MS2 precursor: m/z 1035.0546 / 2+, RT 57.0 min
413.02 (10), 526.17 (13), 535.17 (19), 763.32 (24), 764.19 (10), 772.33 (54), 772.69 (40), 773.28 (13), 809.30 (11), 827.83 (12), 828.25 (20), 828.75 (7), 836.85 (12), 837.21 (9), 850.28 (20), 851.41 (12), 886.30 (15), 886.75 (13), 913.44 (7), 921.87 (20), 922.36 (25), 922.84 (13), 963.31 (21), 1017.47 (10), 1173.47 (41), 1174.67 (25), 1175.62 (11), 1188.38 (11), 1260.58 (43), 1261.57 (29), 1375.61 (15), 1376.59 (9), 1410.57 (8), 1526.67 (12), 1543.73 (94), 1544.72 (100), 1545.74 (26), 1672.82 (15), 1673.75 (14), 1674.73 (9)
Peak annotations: y5 (535.17) | y8 (763.32) | y9 (850.28) | y10 (963.31) | y12 (1173.47) | y13 (1260.58) | y14 (1375.61) | y16 (1543.73) | y16²⁺ (772.33) | y17 (1672.82) | y17²⁺ (836.85) | y18²⁺ (886.30) | y19²⁺ (922.36) | b5 (526.17) | b8 (809.30) | y16-NH3 (1526.67) | y17-H2O²⁺ (827.83) | y8+i (764.19) | y9+i (851.41) | y12+i (1174.67) | y13+i (1261.57) | y14+i (1376.59) | y16+i (1544.72) | y17+i (1673.75)
Candidates:
1. IIAVEPADSPILSGGNPGPHK (prob. 99%)
Modified residues: none | Monoisotopic mass: 2068.0953 Da | Precursor error: -0.3 ppm | Bonds covered: 11 of 20 | Measured neutral mass: 2068.095 Da | Order not fixed by the main ion series: P6-A7, P10-I11, G14-N16, P17-K21

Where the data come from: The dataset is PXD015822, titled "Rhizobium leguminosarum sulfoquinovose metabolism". The sample was obtained from Rhizobium cf. leguminosarum. Experimental condition: material: whole cell lysate; treatment: sulfoquinovose. Proteins were subjected to digestion with trypsin. Instrument = LTQ Orbitrap Elite; fragmentation = CID. Low-resolution MS/MS; allow 0.5 m/z on fragment masses.